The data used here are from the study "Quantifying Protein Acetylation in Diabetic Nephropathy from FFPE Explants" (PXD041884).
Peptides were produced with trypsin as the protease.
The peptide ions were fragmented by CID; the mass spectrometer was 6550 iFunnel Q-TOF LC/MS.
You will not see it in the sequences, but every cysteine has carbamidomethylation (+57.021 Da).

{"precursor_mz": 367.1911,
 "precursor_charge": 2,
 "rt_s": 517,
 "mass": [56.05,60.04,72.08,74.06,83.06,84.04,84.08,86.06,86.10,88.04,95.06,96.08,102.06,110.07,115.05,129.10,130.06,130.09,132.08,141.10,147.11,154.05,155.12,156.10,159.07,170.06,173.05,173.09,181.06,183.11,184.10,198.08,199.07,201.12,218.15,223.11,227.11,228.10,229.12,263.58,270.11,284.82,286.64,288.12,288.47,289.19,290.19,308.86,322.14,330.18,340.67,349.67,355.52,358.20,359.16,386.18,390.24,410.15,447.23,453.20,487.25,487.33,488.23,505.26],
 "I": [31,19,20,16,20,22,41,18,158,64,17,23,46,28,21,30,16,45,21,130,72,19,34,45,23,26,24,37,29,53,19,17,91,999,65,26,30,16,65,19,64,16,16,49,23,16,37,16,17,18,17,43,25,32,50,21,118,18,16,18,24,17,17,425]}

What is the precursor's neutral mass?
First m/z − 1.00728, then × 2: 732.368 Da.

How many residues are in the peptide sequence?
Residue count: 7.

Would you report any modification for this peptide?
Negative.

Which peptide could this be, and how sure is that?
DIDTAAK
Estimated confidence: 99%
Other contenders: nothing close

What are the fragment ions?
y1 +K	147.11
y2 +A	218.15
y3 +A	289.19
y4 +T	390.24
y5 +D	505.26
b2 +DI	229.12
y1-18	129.10
y1-17	130.09
y5-18	487.25
y5-17	488.23
a2	201.12
DTA-18 internal	270.11
DTA internal	288.12
DTAA internal	359.16
K-17 immonium	84.08
L/I immonium	86.10

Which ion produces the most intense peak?
m/z 201.12 corresponds to a2, i.e. the first 2 residues (DI), charge 1+, minus CO.

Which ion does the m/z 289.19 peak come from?
At m/z 289.19: y3, corresponding to the last 3 residues (AAK), charge 1+.

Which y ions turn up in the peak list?
y1, y2, y3, y4 and y5.

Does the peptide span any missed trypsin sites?
No, none.